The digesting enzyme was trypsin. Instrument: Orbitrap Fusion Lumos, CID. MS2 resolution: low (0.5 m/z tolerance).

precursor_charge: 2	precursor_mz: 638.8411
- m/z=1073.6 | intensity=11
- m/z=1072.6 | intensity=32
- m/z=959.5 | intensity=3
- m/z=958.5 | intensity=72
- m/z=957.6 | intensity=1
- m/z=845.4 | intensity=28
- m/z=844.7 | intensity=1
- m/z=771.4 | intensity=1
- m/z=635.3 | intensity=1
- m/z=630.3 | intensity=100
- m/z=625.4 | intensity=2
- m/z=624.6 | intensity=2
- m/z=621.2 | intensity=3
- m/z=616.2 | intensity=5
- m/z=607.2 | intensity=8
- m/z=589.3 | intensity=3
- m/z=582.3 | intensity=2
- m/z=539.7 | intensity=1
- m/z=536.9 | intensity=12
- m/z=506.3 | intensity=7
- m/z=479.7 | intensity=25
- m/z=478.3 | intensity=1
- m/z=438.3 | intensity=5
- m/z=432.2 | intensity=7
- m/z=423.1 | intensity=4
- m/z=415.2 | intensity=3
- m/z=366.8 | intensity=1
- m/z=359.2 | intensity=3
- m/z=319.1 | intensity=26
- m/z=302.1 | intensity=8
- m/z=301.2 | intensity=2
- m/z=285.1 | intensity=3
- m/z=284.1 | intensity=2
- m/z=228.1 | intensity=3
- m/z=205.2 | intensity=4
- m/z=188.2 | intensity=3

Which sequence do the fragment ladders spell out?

Precursor: m/z 638.8411; charge: 2+; neutral mass: 1275.668 Da.

y series from the C-terminal end, starting value H2O + H+ (19.018):
y1 205.2: +186.2 = W
y2 319.1: +113.9 = N
y3 432.2: +113.1 = L/I
Gap between the last y ion and the whole peptide (MH+): 844.5 = an unread stretch

b series | from N-terminus | start H+ (1.007):
b1 359.2: +358.2 = E with the terminal +229.16
b2 506.3: +147.1 = F
b3 635.3: +129.0 = E
b5 845.4: +210.1 = a gap (could be L/I + P, in either order)
b6 958.5: +113.1 = L/I
b7 1072.6: +114.1 = N
What remains between the final b ion and the whole peptide (MH+, less water)? 186.1 = W

These steps get as far as (tmt)-EFE<210.1>LNW, leaving the gaps open. Mass does not tell L from I, so L stands for either.

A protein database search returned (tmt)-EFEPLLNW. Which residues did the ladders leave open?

210.1 = PL (calculated 210.137)
Peptide mass: 1275.670 Da (calculated).

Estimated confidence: 0.99
Assigned peaks:
205.2	y1
302.1	y2-NH3
319.1	y2
359.2	b1
415.2	y3-NH3
432.2	y3
478.3	a2
506.3	b2
607.2	a3
630.3	prec-H2O(2+)
635.3	b3
845.4	b5
958.5	b6
959.5	b6+i
1072.6	b7
1073.6	b7+i